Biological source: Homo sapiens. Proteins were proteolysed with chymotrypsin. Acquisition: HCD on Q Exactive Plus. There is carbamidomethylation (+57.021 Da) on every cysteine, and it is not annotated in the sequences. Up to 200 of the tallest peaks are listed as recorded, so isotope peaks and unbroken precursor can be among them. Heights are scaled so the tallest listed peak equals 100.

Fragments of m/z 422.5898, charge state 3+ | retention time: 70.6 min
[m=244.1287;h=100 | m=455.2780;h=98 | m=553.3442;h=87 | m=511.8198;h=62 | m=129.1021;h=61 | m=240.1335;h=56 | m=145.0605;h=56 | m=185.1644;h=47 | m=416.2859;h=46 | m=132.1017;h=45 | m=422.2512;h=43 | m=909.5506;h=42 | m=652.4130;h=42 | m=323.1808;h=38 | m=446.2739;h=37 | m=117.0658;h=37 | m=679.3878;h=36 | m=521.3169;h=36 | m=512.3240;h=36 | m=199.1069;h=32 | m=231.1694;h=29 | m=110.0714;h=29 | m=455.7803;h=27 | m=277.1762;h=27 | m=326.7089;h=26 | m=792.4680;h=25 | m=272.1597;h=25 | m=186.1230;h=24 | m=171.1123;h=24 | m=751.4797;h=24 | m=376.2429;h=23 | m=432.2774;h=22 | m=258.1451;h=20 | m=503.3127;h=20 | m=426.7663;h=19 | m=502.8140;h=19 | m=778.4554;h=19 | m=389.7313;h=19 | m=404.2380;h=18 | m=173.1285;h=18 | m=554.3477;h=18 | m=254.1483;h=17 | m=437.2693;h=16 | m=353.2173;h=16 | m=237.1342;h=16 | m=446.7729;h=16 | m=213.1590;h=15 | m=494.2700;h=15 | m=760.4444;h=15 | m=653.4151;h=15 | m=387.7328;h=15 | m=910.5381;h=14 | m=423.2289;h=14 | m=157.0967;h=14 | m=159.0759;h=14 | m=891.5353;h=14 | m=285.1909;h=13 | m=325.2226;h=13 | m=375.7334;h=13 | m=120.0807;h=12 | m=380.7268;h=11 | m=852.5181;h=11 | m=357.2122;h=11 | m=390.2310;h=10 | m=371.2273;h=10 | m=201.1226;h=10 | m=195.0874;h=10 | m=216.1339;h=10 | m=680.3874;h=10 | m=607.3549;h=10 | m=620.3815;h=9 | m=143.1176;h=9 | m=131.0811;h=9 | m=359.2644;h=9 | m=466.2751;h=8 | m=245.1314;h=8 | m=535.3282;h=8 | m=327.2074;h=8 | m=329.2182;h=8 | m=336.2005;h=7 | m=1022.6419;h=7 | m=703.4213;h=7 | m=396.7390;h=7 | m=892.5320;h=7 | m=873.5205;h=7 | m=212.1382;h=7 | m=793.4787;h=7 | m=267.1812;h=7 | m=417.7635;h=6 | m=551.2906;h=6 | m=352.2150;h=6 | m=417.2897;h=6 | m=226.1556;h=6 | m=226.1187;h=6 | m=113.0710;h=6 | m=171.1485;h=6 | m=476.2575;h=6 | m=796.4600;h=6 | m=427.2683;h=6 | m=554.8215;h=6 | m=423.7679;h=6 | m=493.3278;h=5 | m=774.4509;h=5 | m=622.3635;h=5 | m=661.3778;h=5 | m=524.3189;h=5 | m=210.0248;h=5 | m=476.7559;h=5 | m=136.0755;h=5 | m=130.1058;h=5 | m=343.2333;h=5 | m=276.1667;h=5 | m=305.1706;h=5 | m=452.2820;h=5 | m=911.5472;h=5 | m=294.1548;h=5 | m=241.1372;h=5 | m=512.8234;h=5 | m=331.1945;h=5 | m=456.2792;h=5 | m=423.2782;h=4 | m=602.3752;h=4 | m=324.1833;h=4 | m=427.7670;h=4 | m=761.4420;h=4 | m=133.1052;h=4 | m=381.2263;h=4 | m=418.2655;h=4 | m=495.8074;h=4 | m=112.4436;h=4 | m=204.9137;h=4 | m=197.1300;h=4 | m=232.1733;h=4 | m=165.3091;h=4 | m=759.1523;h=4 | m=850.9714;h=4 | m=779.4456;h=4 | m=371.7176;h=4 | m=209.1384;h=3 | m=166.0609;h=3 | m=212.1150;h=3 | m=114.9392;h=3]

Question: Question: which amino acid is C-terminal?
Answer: Leucine or isoleucine (L/I).

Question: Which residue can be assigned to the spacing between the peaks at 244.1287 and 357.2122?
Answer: The match is leucine or isoleucine (L/I): gap 113.0835, residue mass 113.0841.

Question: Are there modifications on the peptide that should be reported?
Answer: No modifications to list.

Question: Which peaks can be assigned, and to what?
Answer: 132.1017 = y1; 231.1694 = y2; 359.2644 = y3; 416.2859 = y4; 553.3442 = y5; 277.1762 = y5(2+); 652.4130 = y6; 326.7089 = y6(2+); 751.4797 = y7; 376.2429 = y7(2+); 426.7663 = y8(2+); 909.5506 = y9; 455.2780 = y9(2+); 1022.6419 = y10; 511.8198 = y10(2+); 145.0605 = b2; 244.1287 = b3; 357.2122 = b4; 213.1590 = y2-18; 417.7635 = y8-18(2+); 891.5353 = y9-18; 446.2739 = y9-18(2+); 502.8140 = y10-18(2+); 226.1187 = b3-18; 117.0658 = a2; 216.1339 = a3; 329.2182 = a4; 129.1021 = internal-GV-28; 131.0811 = internal-GT-28; 143.1176 = internal-LG-28; 157.0967 = internal-GV; 159.0759 = internal-GT; 171.1123 = internal-LG; 173.1285 = internal-TV-28; 186.1230 = internal-GK; 195.0874 = internal-HG; 201.1226 = internal-TV; 209.1384 = internal-VH-28; 237.1342 = internal-VH; 240.1335 = internal-GTV-18; 254.1483 = internal-LGT-18; 258.1451 = internal-GTV; 272.1597 = internal-LGT; 285.1909 = internal-GKV; 294.1548 = internal-VHG; 323.1808 = internal-HGK; 336.2005 = internal-VVH; 371.2273 = internal-VLGT; 422.2512 = internal-VHGK; 110.0714 = imm H; 130.1058 = internal-GV-28 iso1; 133.1052 = y1 iso1; 232.1733 = y2 iso1; 241.1372 = internal-GTV-18 iso1; 245.1314 = b3 iso1; 324.1833 = internal-HGK iso1; 327.2074 = y6(2+) iso1; 417.2897 = y4 iso1; 418.2655 = y8-18(2+) iso1; 427.2683 = y8(2+) iso1; 427.7670 = y8(2+) iso2; 446.7729 = y9-18(2+) iso1; 455.7803 = y9(2+) iso1; 456.2792 = y9(2+) iso2; 503.3127 = y10-18(2+) iso1; 512.3240 = y10(2+) iso1; 512.8234 = y10(2+) iso2; 554.3477 = y5 iso1; 653.4151 = y6 iso1; 892.5320 = y9-18 iso1

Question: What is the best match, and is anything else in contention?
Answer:
1) SGVLGTVVHGKVL | 99%

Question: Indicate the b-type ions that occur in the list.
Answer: b2, b3 and b4.

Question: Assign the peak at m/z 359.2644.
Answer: The annotation at m/z 359.2644 is y3, which stands for the last 3 residues (KVL), charge 1+.